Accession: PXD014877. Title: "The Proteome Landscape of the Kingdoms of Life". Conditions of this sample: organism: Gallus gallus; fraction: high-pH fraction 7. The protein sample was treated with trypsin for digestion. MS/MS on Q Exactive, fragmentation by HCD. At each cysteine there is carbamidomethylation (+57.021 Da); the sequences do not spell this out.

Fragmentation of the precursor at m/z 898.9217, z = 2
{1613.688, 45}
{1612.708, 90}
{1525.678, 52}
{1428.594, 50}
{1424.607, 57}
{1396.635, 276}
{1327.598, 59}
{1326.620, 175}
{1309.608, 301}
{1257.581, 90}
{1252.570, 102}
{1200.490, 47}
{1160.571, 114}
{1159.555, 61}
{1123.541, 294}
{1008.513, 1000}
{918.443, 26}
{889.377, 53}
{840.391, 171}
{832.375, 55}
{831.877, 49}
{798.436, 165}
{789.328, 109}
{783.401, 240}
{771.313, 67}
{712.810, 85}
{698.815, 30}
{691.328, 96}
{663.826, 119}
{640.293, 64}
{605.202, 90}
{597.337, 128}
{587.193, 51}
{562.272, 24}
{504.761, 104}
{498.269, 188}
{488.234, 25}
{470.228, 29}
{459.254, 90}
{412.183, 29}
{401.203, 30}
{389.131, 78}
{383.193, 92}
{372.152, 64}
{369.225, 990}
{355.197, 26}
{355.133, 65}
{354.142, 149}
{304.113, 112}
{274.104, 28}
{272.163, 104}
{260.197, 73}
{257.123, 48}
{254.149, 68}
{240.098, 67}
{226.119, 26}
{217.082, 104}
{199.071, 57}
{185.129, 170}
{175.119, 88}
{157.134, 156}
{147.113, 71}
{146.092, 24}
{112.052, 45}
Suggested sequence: ALSESGEDPQGEVEPPR
Certainty: 99%
PTMs: none; Formula: C74H117N21O31; Monoisotopic mass: 1795.8224 Da; Mass error: +3.6 ppm; Share of listed intensity explained: 69%; Cleavages seen: 13 of 16; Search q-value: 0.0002; Protein: Ran-binding protein 3 (RANBP3, A0A3Q3AQS5); Residues: 33-49; Protein's organism: Gallus gallus; Neutral mass: 1795.829 Da
Annotation:
- 175.119: y1
- 369.225: y3
- 498.269: y4
- 597.337: y5
- 783.401: y7
- 1008.513: y9
- 504.761: y9^2+
- 1123.541: y10
- 562.272: y10^2+
- 1252.570: y11
- 1309.608: y12
- 1396.635: y13
- 698.815: y13^2+
- 1612.708: y15
- 185.129: b2
- 272.163: b3
- 401.203: b4
- 488.234: b5
- 789.328: b8
- 1200.490: b12
- 1525.678: b15
- 254.149: b3-H2O
- 383.193: b4-H2O
- 470.228: b5-H2O
- 771.313: b8-H2O
- 157.134: a2
- 199.071: internal SE-H2O
- 217.082: internal SE
- 226.119: internal PQ
- 274.104: internal ESG
- 304.113: internal SES
- 389.131: internal SGED
- 412.183: internal PQGE
- 640.293: internal PQGEVE